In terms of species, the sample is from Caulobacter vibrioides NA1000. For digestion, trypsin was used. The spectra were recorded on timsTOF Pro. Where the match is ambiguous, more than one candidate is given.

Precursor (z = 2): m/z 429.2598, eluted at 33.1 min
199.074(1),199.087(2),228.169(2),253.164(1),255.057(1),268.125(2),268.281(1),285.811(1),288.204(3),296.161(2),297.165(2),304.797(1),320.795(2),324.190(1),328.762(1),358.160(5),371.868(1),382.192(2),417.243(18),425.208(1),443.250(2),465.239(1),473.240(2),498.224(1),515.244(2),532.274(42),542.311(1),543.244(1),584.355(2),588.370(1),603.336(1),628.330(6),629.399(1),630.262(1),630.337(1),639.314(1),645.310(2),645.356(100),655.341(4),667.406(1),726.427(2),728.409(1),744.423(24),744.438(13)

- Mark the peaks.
  288.204 y2 +LR | 417.243 y3 +E | 532.274 y4 +D | 645.356 y5 +I | 744.423 y6 +V | 515.244 y4-NH3 | 628.330 y5-NH3 | 726.427 y6-H2O | 358.160 int. IDE

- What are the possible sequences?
  LVIDELR
ID confidence: near certain, 99%

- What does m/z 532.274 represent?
  Ion y4 is the peak at m/z 532.274: the last 4 residues (DELR), charge 1+.

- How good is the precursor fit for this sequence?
  A theoretical m/z of 429.2582 puts the error at +3.8 ppm.

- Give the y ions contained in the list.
  y2, y3, y4, y5 and y6.